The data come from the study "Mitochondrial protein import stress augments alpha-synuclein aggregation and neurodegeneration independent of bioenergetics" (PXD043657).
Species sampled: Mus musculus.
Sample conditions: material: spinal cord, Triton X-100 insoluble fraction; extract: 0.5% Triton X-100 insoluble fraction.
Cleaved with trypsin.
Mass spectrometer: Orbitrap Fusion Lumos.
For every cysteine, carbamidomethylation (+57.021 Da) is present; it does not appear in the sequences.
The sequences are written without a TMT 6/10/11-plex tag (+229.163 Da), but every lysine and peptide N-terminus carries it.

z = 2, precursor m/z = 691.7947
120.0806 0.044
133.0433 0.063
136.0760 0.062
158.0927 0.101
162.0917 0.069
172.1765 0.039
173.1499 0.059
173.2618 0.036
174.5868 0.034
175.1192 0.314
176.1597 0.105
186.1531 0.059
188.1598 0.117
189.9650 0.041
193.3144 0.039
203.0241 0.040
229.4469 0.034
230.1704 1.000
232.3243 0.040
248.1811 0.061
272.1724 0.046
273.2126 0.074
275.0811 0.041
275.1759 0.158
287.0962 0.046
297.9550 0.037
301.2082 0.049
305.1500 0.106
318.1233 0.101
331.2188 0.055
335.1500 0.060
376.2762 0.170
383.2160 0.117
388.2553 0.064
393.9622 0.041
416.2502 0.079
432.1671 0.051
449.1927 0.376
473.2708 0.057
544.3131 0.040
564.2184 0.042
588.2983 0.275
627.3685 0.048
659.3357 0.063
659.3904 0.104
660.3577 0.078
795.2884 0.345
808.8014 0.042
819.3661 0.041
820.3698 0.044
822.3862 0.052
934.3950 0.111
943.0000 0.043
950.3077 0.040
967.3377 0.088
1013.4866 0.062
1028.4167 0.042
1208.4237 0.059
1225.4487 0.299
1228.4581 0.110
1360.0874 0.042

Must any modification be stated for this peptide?
Nope.

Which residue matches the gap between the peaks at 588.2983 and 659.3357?
Subtraction gives 71.0374, which matches the residue mass of alanine (A) (71.0371).

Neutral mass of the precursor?
Evaluating 2 × (m/z − 1.00728) gives 1381.575 Da.

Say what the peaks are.
y1 +R (175.1192), y2 +C (335.1500), y3 +N (449.1927), y4 +D (564.2184), y6 +AC (795.2884), y8 +GD (967.3377), b1 +W (416.2502), b2 +G (473.2708), b3 +D (588.2983), b4 +A (659.3357), b5 +C (819.3661), b6 +D (934.3950), y1-NH3 (158.0927), y2-NH3 (318.1233), y3-NH3 (432.1671), y8-NH3 (950.3077), a1 (388.2553), C(cam) immonium (133.0433), whole tag (230.1704)

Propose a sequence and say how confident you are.
1) WGDACDNCR	0.99

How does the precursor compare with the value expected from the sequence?
Using the theoretical m/z of 691.7926, one obtains an error of +3.1 ppm.

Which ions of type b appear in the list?
b1, b2, b3, b4, b5 and b6.

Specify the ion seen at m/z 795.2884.
At m/z 795.2884: y6, corresponding to the last 6 residues (ACDNCR), charge 1+.

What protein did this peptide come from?
Cartilage oligomeric matrix protein (Comp, Q9R0G6), residues 342 to 350 (shared; other genes: 1).